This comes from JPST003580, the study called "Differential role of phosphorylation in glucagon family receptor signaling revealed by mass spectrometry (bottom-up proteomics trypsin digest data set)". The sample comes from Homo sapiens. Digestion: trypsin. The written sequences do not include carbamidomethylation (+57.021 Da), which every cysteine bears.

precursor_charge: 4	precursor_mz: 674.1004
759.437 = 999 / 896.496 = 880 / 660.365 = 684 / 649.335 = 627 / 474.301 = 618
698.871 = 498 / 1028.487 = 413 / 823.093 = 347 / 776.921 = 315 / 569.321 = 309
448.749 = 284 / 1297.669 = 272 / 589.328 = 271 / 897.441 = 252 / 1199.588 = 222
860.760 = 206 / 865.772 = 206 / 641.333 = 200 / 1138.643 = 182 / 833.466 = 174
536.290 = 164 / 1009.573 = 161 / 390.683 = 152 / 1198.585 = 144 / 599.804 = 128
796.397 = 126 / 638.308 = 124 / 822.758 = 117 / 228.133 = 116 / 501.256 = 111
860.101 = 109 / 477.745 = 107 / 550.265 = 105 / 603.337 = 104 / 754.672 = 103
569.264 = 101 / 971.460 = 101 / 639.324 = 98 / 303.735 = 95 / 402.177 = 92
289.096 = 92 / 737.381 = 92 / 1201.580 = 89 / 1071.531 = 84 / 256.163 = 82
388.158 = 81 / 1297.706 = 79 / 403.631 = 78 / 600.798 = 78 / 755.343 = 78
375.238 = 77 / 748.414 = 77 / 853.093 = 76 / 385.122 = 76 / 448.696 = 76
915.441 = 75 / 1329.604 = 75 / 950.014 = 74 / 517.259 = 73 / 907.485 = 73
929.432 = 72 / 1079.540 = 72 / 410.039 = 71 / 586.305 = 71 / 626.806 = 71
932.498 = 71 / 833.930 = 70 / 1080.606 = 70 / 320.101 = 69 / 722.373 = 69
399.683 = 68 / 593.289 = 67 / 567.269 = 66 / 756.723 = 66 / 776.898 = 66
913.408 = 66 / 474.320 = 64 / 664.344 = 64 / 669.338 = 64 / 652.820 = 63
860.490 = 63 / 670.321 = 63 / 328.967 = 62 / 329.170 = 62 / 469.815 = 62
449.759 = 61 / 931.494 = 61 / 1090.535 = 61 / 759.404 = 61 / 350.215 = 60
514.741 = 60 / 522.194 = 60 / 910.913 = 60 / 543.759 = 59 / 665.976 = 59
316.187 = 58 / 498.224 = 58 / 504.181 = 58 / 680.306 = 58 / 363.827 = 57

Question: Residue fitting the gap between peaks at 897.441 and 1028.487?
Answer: A gap of 131.046 fits methionine (M), residue mass 131.040.

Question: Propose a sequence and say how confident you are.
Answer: VQAERPDTMLGVVCGALHVADVSLR
Estimated confidence: high

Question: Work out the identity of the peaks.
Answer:
228.133 b2
289.096 int(CGA)
375.238 y3
448.749 y8(2+)
474.301 y4
514.741 b9(2+)
569.321 y11(2+)
589.328 y5
599.804 b11(2+)
649.335 b12(2+)
660.365 y6
664.344 b6-17
698.871 b13(2+)
748.414 y14(2+)
759.437 y7
776.921 y15(2+)
796.397 b7
822.758 y23(3+)
833.466 y16(2+)
896.496 y8
897.441 b8
1009.573 y9
1028.487 b9
1080.606 y10
1198.585 b11
1297.669 b12